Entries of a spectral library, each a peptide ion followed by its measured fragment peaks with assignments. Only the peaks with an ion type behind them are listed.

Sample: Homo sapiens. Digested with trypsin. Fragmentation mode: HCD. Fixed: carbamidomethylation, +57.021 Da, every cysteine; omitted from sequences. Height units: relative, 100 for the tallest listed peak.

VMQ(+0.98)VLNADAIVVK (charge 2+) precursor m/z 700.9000
129.103|13 (y1-H2O)
130.087|8 (y1-NH3)
147.113|23 (y1)
203.122|100 (a2)
231.117|66 (b2)
246.182|15 (y2)
345.251|22 (y3)
360.159|62 (b3)
372.152|9 (internal-NADA)
431.233|7 (a4)
458.334|8 (y4)
459.233|6 (b4)
473.243|9 (internal-MQ(+0.98)VL)
529.371|14 (y5)
644.400|16 (y6)
715.436|24 (y7)
829.481|43 (y8)
942.563|43 (y9)
1041.637|19 (y10)
1170.682|28 (y11)
Confidence: 90%

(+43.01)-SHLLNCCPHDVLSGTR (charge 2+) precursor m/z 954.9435
250.093|17 (b2-H2O)
251.149|3 (internal-HL)
268.103|80 (b2)
333.187|11 (y3)
353.192|15 (a3)
381.187|92 (b3)
420.219|25 (y4)
494.271|38 (b4)
533.303|24 (y5)
608.313|18 (b5)
632.371|39 (y6)
708.310|5 (y12++)
747.398|16 (y7)
764.850|11 (y13++)
768.344|12 (b6)
821.393|29 (y14++)
881.410|7 (y15-NH3++)
889.922|57 (y15++)
945.935|15 (p-H2O++)
946.428|100 (p-NH3++)
981.508|66 (y9)
1141.539|35 (y10)
1162.482|6 (b9)
1260.491|4 (b10-NH3)
1277.511|14 (b10)
1301.569|41 (y11)
1376.583|9 (b11)
1398.576|7 (y12-NH3)
1415.612|91 (y12)
1489.655|6 (b12)
1528.695|71 (y13)
1641.780|24 (y14)
Confidence: 99%

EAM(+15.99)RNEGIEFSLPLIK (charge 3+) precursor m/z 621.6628
120.081|75 (imm F)
129.103|19 (y1-H2O)
130.087|7 (y1-NH3)
147.113|28 (y1)
173.091|5 (a2)
183.150|9 (internal-LP-CO)
187.071|6 (internal-EG)
199.182|10 (internal-LI-CO)
211.145|34 (internal-LP)
227.176|9 (internal-LI)
249.124|9 (internal-EF-CO)
260.198|20 (y2)
277.119|5 (internal-EF)
298.175|7 (internal-SLP)
301.114|4 (internal-NEG)
324.228|22 (internal-LPL)
330.112|4 (b3-H2O)
470.336|100 (y4)
583.422|24 (y5)
600.253|5 (b5-H2O)
670.450|39 (y6)
729.307|6 (b6-H2O)
740.333|6 (b7-CH4SO)
786.319|53 (b7-H2O)
804.337|58 (b7)
817.519|45 (y7)
889.424|8 (a8)
899.404|10 (b8-H2O)
917.407|17 (b8)
928.557|10 (y8-H2O)
946.565|49 (y8)
1046.464|9 (b9)
Confidence: 99%